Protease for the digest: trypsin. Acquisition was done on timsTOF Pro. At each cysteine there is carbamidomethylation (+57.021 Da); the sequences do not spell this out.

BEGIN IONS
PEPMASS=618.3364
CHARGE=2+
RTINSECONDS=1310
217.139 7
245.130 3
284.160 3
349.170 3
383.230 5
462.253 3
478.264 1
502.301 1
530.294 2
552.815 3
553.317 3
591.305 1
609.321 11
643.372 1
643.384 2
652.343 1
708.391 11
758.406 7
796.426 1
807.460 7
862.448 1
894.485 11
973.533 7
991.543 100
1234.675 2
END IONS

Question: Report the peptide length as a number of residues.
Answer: The peptide has 11 residues.

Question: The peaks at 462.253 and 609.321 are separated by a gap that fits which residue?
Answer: The difference is 147.068, which corresponds to phenylalanine (F), residue mass 147.068.

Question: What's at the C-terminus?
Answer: Lysine, i.e. K.

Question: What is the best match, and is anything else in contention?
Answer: MLPSVVFLDSK, probability 0.99

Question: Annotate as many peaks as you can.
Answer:
991.543 → y9
708.391 → y6
609.321 → y5
894.485 → y8
807.460 → y7
973.533 → y9-H2O
383.230 → internal-PSVV
553.317 → y10^2+i
462.253 → y4
284.160 → internal-PSV
349.170 → y3
552.815 → y10^2
245.130 → b2
530.294 → internal-PSVVF
591.305 → y5-H2O

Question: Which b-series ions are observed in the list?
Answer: b2.

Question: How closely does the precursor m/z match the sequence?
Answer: Since the calculated m/z is 618.3388, the error works out to -4.0 ppm.

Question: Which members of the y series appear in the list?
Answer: y3, y4, y5, y6, y7, y8, y9 and y10.

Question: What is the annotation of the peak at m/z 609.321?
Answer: m/z 609.321 = y5; the last 5 residues (FLDSK), charge 1+.